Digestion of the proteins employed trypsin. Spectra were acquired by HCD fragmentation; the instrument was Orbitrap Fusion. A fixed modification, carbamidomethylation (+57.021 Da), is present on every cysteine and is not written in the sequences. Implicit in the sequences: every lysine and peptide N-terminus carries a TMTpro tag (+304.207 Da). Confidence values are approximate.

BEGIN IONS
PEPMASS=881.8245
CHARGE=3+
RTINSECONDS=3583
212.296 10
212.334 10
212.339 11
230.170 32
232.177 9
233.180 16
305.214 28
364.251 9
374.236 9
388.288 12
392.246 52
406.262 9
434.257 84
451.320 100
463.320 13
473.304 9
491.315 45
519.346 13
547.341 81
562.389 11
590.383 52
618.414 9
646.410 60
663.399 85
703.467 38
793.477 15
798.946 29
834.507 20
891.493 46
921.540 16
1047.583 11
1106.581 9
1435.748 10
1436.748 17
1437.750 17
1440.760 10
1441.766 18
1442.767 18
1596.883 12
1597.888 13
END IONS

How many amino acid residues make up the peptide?
The peptide is 19 residues long.

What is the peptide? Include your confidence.
SVVLMSHLGRPDGVPMPDK, 0.99

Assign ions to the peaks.
451.320 → y1
663.399 → y3
392.246 → b1
590.383 → b3
891.493 → y5
491.315 → b2
703.467 → b4
798.946 → b12++
305.214 → cleaved tag
834.507 → b5
921.540 → b6
1597.888 → b12 isotope
463.320 → a2
1596.883 → b12
1047.583 → y7
562.389 → a3
473.304 → b2-H2O
364.251 → a1

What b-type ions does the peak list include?
b1, b2, b3, b4, b5, b6 and b12.

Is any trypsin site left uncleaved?
Zero missed sites.